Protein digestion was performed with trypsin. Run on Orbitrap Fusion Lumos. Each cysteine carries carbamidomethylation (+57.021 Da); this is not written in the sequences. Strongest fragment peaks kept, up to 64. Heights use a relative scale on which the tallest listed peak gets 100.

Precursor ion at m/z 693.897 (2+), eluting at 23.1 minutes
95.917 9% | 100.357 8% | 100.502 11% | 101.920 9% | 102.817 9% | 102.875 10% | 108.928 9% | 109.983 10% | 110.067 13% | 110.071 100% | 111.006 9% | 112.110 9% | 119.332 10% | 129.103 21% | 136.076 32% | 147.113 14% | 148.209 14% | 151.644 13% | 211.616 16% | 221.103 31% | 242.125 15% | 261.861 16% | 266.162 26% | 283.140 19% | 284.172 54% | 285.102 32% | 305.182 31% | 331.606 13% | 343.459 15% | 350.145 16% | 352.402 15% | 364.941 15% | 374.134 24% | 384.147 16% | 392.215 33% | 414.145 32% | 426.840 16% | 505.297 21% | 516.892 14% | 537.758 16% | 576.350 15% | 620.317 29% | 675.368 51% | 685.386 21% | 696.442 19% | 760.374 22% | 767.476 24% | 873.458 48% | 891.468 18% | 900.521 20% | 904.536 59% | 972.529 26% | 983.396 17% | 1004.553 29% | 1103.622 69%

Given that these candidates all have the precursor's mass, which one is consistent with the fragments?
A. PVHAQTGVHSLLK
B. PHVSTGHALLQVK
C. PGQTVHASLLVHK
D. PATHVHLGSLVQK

Answer C: PGQTVHASLLVHK.

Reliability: 99%
Explained peaks:
110.071  imm. H
129.103  y1-H2O
147.113  y1
266.162  y2-H2O
283.140  b3
284.172  y2
620.317  b6
685.386  precursor-NH3++
696.442  y6
760.374  b8-H2O
767.476  y7
873.458  b9-H2O
891.468  b9
904.536  y8
1004.553  b10
1103.622  b11